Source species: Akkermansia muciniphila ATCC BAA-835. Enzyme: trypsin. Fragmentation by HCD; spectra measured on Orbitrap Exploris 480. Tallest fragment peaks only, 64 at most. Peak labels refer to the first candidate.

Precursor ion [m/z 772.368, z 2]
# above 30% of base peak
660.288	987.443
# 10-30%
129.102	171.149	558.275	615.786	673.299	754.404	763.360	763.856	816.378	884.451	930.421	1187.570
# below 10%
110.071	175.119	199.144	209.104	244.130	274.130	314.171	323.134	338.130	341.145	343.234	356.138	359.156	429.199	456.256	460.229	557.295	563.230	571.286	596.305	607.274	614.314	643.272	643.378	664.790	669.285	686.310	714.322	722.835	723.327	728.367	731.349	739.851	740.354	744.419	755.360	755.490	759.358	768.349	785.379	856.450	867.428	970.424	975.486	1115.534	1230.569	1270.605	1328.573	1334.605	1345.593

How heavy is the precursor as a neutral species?
Using (m/z − 1.00728) × 2, the mass is 1542.721 Da.

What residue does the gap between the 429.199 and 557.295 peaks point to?
It works out to 128.096, which fits lysine (K) (residue mass 128.095).

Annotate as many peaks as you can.
a2: 171.149
y1: 175.119
b2: 199.144
int DK: 244.130
b3: 314.171
int DDK: 359.156
b4: 429.199
y4: 460.229
b5: 557.295
y11++: 558.275
y5: 563.230
b6-H2O: 596.305
y12-NH3++: 607.274
b6: 614.314
y12++: 615.786
y6: 660.288
y13-NH3++: 664.790
y13++: 673.299
y14-NH3++: 714.322
y14++: 722.835
y7: 759.358
prec-H2O++: 763.360
prec-NH3++: 763.856
b8-NH3: 768.349
b8: 785.379
y8: 816.378
a9: 856.450
b9-NH3: 867.428
b9: 884.451
y9: 930.421
y10-NH3: 970.424
y10: 987.443
y11: 1115.534
y12: 1230.569
y13-NH3: 1328.573
y13: 1345.593

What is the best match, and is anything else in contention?
VVDDKGNGVPCNNGR [99%]

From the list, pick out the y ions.
y1, y4, y5, y6, y7, y8, y9, y10, y11, y12, y13 and y14.

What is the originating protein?
PEP-CTERM protein-sorting domain-containing protein (Amuc_1978, B2UNS5), residues 170 to 184.

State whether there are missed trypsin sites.
n = 1; after K5.

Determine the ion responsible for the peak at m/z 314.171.
The signal at m/z 314.171 corresponds to b3, namely the first 3 residues (VVD), charge 1+.